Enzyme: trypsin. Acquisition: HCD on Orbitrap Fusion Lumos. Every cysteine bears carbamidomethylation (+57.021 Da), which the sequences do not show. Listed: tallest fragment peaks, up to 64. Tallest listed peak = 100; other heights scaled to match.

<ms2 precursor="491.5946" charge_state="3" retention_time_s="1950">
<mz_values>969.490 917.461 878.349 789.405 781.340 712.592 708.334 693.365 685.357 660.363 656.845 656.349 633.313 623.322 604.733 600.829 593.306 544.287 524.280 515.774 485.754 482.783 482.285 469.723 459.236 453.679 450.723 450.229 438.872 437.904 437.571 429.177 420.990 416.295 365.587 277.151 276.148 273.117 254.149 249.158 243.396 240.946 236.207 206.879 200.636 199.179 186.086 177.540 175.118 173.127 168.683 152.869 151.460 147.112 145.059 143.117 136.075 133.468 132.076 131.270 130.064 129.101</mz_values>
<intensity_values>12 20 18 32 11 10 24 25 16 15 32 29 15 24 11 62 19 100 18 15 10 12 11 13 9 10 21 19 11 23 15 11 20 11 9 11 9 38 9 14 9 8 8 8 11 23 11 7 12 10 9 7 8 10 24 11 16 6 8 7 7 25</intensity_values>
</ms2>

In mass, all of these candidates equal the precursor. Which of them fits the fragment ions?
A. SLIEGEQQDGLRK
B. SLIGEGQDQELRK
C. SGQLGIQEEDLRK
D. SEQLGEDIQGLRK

C

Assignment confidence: secure, 99%
Assignments:
y1-H2O+	129.101
b2+	145.059
y1+	147.112
internal-GQ	186.086
b3+	273.117
y3+	416.295
y7-H2O++	450.229
y7-NH3++	450.723
y7++	459.236
y8++	515.774
y9++	544.287
y10++	600.829
y11-NH3++	656.349
y11-NH3++ isotope	656.845
y5+	660.363
y12++	693.365
y6+	789.405
y7+	917.461